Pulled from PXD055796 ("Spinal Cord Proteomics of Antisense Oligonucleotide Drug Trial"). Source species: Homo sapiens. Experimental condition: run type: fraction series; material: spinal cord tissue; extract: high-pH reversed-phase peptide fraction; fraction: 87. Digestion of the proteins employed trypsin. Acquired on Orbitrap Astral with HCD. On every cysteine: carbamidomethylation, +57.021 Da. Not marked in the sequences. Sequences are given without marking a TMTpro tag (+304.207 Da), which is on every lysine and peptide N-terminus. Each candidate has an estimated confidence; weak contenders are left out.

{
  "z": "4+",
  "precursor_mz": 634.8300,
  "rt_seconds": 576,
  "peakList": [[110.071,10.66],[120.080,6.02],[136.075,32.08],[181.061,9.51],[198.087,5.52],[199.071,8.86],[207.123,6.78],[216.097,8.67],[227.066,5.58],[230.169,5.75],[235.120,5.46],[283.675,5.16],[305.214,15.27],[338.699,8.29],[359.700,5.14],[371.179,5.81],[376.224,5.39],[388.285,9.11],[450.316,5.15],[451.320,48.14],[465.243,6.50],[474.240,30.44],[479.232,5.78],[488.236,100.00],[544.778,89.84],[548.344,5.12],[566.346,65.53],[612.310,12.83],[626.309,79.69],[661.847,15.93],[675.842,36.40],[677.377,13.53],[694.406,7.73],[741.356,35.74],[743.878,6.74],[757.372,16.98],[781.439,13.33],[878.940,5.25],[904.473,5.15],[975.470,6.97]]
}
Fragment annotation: H immonium 110.071; F immonium 120.080; Y immonium 136.075; internal-SQ-H2O 198.087; internal-PH-CO 207.123; internal-SQ 216.097; internal-PH 235.120; y2++ 283.675; intact tag 305.214; y3-H2O++ 338.699; internal-LYV 376.224; y1 451.320; b1 465.243; b5-H2O++ 479.232; b5++ 488.236; b6++ 544.778; y2-H2O 548.344; y2 566.346; b2 612.310; b7++ 626.309; b8++ 675.842; y3-NH3 677.377; y3 694.406; b3 741.356; b9++ 757.372; y4 781.439; b5 975.470
Candidate peptides:
1. CFEPHLYVYIESQDK (confident)
Modified residues: only the fixed ones
Calculated monoisotopic mass: 2535.2965 Da
Backbone bonds with an ion: 12 of 14
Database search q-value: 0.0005
Protein: Vacuolar protein sorting-associated protein 53 homolog (VPS53, Q5VIR6)